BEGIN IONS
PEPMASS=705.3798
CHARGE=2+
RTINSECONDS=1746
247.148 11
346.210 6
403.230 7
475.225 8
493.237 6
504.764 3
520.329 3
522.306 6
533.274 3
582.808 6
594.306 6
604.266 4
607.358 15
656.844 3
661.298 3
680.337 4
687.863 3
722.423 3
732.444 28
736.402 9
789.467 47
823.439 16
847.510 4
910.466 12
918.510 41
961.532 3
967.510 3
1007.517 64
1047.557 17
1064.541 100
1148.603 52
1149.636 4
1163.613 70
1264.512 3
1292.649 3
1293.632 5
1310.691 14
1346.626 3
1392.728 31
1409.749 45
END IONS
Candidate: VFVGPSSESVFVR
Certainty: 0.99
Precursor mass error: +7.1 ppm
Measured neutral mass: 1408.745 Da
Fragment assignments: [(247.148, "b2"), (346.210, "b3"), (403.230, "b4"), (520.329, "y4"), (607.358, "y5"), (736.402, "y6"), (823.439, "y7"), (910.466, "y8"), (1007.517, "y9"), (1064.541, "y10"), (1163.613, "y11"), (1292.649, "y12-H2O"), (1293.632, "y12-NH3"), (1310.691, "y12"), (1409.749, "precursor")]
Apparently also in the isolation window: VYTEEGPLALYR, charge 2, m/z 705.87; its peaks: y4 522.306, y6 732.444, y7 789.467, y8 918.510, y9 1047.557, y10 1148.603

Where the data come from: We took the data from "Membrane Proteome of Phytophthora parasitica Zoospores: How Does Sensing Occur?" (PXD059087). Organism of origin: Phytophthora nicotianae. Experimental condition: material: zoospore flagella membrane fraction; time: zoospore stage; medium: V8 liquid medium, then 2% water agar for 7 days, zoospores released in water; extract: membrane-enriched (Mem-PER), SDS-PAGE gel band in-gel tryptic digest. The protein sample was treated with trypsin for digestion. MS/MS acquired on timsTOF Pro.